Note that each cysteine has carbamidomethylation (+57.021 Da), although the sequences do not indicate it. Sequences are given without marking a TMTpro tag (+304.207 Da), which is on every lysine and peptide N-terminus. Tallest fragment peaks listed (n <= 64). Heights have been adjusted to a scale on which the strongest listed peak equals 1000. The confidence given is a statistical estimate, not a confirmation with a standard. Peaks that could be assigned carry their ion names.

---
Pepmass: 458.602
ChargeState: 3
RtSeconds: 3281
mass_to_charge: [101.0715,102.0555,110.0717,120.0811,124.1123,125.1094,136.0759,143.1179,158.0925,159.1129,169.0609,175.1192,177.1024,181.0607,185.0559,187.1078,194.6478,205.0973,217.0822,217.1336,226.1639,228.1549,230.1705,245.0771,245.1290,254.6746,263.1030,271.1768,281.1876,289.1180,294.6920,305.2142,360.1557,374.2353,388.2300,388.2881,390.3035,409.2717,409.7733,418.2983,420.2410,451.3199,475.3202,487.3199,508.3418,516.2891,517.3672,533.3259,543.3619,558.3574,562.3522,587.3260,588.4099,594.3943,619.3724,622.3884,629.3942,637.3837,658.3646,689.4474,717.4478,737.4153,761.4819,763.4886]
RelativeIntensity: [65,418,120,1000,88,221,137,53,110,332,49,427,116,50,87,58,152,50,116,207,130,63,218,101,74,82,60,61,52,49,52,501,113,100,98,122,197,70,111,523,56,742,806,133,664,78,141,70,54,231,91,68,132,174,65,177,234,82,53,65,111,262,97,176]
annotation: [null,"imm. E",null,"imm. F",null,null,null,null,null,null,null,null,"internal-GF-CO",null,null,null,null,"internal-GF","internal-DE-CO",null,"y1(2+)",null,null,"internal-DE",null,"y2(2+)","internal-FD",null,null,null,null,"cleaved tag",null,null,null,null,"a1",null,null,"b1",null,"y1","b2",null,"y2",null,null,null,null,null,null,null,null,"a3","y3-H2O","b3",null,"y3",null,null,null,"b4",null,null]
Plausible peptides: {"LGFDEGK": 0.95}
Modified residues: only the fixed ones
Intensity explained: 55%
Bond coverage: 6 of 6
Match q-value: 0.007
Order taken from the database: none
Likely co-fragmented peptide: IVAEAAQAAAR (3+, m/z 458.94): y1 at 175.1192; y4 at 388.2300; y5 at 516.2891; b2 at 517.3672; y6 at 587.3260; y7 at 658.3646; b4 at 717.4478

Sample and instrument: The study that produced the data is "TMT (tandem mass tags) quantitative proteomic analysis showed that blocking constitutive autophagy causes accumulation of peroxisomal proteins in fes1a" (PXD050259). Organism of origin: Arabidopsis thaliana. Sample conditions: material: seedlings; medium: MS solid medium. Enzyme used for proteolysis: trypsin. Instrument used: Q Exactive HF. Fragmentation used: HCD.